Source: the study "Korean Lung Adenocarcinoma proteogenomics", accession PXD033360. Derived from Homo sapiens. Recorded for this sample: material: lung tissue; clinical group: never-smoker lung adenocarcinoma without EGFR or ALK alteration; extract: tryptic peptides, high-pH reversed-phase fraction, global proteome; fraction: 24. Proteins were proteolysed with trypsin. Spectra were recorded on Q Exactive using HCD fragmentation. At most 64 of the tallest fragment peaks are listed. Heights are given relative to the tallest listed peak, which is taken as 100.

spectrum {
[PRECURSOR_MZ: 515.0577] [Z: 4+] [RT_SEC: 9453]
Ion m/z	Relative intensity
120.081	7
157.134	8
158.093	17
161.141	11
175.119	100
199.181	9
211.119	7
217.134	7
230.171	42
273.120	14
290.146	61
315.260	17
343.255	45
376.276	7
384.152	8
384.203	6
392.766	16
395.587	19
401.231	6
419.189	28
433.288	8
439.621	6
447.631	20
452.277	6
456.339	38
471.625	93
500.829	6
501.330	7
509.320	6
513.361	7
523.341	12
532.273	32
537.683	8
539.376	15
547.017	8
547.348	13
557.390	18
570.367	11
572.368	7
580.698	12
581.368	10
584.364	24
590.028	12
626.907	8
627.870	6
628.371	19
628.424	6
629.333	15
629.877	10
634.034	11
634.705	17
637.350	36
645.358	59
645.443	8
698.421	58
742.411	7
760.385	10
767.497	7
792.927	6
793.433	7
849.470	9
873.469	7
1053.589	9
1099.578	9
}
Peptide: [TMT6plex]-ILTARPFRLDLLEDR - 0.99
PTMs: a TMT 6/10/11-plex tag on the N-terminus
Chemical formula: C90[13C]4H158N25[15N]O25
Calculated mass: 2056.1996 Da
Error: +1.0 ppm
Intensity explained: 76%
Bond coverage: 12 of 14
From protein: Neutral alpha-glucosidase AB (GANAB, Q14697)
Position in protein: 150-164
Neutral mass: 2056.202 Da
Order not fixed by the main ion series: P6-R8
Peak labels: y1 at 175.119 | b10+++ at 471.625 | y2 at 290.146 | y5 at 645.358 | b10-NH3++ at 698.421 | b1 at 343.255 | tag ion at 230.171 | b2 at 456.339 | y10++ at 637.350 | y4 at 532.273 | y3 at 419.189 | b8-NH3++ at 584.364 | b8+++ at 395.587 | b14+++ at 628.371 | b3 at 557.390 | y1-NH3 at 158.093 | a1 at 315.260 | b5++ at 392.766 | b3-H2O at 539.376 | y2-NH3 at 273.120 | b12+++ isotope at 547.348 | b13+++ at 590.028 | y6 at 760.385 | y14-NH3++ at 849.470 | b12+++ at 547.017 | y13-NH3++ isotope at 793.433 | y7 at 873.469 | y12-NH3++ at 742.411 | imm F at 120.081 | b5-NH3 at 767.497 | internal-RPF at 401.231 | b4 at 628.424 | b11+++ at 509.320 | y13-NH3++ at 792.927